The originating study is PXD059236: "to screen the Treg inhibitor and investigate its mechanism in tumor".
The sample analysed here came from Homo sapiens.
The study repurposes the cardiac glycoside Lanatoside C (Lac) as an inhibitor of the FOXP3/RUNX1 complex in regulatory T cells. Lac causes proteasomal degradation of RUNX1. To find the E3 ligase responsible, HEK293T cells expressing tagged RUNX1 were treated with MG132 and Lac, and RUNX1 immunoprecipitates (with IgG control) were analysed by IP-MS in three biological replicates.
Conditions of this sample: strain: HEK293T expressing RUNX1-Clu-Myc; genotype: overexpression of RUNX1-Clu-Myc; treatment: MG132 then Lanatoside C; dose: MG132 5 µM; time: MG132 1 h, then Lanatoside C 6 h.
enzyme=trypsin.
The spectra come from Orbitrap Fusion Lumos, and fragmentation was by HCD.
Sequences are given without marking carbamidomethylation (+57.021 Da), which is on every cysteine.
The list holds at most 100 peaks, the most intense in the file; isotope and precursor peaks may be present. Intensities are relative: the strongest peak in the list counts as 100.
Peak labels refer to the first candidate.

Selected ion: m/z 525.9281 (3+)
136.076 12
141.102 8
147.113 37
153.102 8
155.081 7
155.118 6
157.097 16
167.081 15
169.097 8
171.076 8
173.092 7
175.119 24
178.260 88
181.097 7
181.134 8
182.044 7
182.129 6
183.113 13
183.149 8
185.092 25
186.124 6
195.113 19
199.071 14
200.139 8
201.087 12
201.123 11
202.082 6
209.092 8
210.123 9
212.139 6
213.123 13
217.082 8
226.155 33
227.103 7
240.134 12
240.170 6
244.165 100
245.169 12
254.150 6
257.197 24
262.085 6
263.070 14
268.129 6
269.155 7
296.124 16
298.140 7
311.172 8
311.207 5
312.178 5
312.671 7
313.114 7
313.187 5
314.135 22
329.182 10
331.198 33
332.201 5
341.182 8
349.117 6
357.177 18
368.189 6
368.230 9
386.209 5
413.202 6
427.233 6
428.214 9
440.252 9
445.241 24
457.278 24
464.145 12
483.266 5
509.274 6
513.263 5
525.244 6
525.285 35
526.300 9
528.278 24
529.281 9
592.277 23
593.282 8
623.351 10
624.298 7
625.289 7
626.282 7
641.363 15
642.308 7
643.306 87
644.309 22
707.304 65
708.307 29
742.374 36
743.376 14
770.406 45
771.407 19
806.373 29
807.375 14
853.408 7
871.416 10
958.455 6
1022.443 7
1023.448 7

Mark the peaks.
y1+ 147.113; y2+ 244.165; y3+ 331.198; y4+ 445.241; y5+ 592.277; y6+ 707.304; y7+ 806.373; y9+ 1022.443; b2+ 257.197; b4+ 457.278; b6+ 641.363; b7+ 770.406; y2-H2O+ 226.155; y3-H2O+ 313.187; y3-H2O++ 157.097; y4-H2O+ 427.233; y4-NH3+ 428.214; y5-CH4SO+ 528.278; y6-CH4SO+ 643.306; y7-CH4SO+ 742.374; y8-CH4SO+ 871.416; y9-CH4SO+ 958.455; b2-NH3+ 240.170; b3-NH3+ 311.207; b4-NH3+ 440.252; b5-NH3++ 269.155; b6-H2O+ 623.351; b6-NH3++ 312.671; EPS-H2O internal 296.124; AEP internal 298.140; KAE-H2O internal 311.172; EPS internal 314.135; KAE internal 329.182; M[+15.9949]NS internal 349.117; PSEV internal 413.202; DM[+15.9949]NS internal 464.145; y2+ isotope 245.169; y3+ isotope 332.201; y5-CH4SO+ isotope 529.281; y5+ isotope 593.282; y6-CH4SO+ isotope 644.309; y6+ isotope 708.307; y7-CH4SO+ isotope 743.376; b7+ isotope 771.407; y7+ isotope 807.375; y9+ isotope 1023.448

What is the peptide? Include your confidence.
KKAEPSEVDM[+15.9949]NSPK
Posterior probability: 0.99

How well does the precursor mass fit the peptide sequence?
A theoretical m/z of 525.9276 puts the error at +0.9 ppm.

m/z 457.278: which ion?
That's b4+ at m/z 457.278, in other words the first 4 residues (KKAE), charge 1+.

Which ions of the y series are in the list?
y1, y2, y3, y4, y5, y6, y7 and y9.